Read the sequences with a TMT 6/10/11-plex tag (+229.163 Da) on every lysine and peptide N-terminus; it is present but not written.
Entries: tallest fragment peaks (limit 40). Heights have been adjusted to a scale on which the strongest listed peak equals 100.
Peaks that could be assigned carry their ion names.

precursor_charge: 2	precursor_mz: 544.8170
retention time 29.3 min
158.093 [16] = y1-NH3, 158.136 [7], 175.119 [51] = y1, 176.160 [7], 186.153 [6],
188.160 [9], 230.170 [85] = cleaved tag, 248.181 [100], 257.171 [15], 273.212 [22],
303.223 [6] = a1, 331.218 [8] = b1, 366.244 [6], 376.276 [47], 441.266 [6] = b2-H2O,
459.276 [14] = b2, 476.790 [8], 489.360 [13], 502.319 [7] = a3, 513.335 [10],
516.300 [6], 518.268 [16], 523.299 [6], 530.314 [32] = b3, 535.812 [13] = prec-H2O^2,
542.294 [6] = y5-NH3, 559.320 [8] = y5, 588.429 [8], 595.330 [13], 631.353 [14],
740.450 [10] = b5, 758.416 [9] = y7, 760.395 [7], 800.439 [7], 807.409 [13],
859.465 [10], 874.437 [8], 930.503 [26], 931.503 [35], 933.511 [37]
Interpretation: TQAPLSSR
ID confidence: 0.98
Elemental formula: C43[13C]4H82N13[15N]O15; Calculated mass: 1087.6189 Da; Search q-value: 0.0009; Species: Drosophila melanogaster; Order not fixed by the main ion series: P4-L5

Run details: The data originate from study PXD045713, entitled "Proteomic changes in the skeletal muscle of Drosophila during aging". Sample from Drosophila melanogaster. Thoraces (50 per sample) homogenised in 8 M urea, LysC/trypsin digestion, TMT 10-plex labelling, pooled, basic pH reverse-phase fractionation, acidic pH C18 nanoLC-MS/MS on Orbitrap Fusion, data-dependent HCD. Experimental condition: run type: fraction series; strain: w1118; material: thorax (skeletal muscle), male; mixed conditions: age 1 week and 8 weeks; fraction: 13. The protease used was trypsin. Measured on Orbitrap Fusion (HCD).